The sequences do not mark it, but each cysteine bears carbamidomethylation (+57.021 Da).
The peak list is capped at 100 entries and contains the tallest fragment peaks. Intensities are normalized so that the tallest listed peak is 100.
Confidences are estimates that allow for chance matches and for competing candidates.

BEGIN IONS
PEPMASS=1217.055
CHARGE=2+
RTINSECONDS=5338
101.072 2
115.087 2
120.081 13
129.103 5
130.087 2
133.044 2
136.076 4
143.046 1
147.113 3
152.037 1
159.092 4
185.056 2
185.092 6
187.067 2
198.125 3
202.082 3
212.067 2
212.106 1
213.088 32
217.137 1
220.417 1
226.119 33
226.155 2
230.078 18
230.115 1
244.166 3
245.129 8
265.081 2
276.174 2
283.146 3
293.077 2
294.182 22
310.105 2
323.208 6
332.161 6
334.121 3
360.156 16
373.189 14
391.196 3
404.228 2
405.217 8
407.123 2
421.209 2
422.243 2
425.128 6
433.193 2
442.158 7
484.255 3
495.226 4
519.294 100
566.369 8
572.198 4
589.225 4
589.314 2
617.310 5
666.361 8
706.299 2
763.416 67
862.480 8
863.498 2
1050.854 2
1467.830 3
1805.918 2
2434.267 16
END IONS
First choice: DNPDFYNSGEWM[Oxidation]VVPFPQFK
Estimated confidence: very high
Lower-ranked matches: none found
Molecular formula: C114H153N25O33S; Explained intensity: 82%; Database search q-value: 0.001; Source protein: ABC transporter substrate-binding protein (HMPREF9195_00521, A0AA87NSU5); Stretches of unproven order: D1-N2, P3-D4, Y6-V13
Assigned peaks:
immonium Q: 101.07
immonium F: 120.08
y1-H2O: 129.10
y1-NH3: 130.09
immonium Y: 136.08
y1: 147.11
immonium W: 159.09
internal PD-CO: 185.09
internal PQ-CO: 198.13
a2: 202.08
b2-H2O: 212.07
internal NP: 212.11
internal PD: 213.09
internal PQ: 226.12
b2: 230.08
internal PF: 245.13
y2: 294.18
b3-NH3: 310.11
internal WM[Oxidation]: 334.12
internal PDF: 360.16
internal FPQ: 373.19
y3-H2O: 404.23
y3-NH3: 405.22
y3: 422.24
b4-NH3: 425.13
internal WM[Oxidation]V: 433.19
b4: 442.16
y4: 519.29
b5-NH3: 572.20
b5: 589.23
internal PFPQF: 617.31
y5: 666.36
y6: 763.42
y7: 862.48

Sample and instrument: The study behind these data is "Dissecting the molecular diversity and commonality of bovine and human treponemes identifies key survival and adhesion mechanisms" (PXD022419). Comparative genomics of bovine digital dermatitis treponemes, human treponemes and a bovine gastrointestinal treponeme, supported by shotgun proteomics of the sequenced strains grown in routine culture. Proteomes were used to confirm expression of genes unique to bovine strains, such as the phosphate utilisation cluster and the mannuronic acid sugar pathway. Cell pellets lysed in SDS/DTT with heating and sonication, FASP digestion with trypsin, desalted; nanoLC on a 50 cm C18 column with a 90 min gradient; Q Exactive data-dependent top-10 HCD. Sample details: organism: Treponema sp. T19; material: cell pellet. The digestion used trypsin. Mass spectrometer: Q Exactive.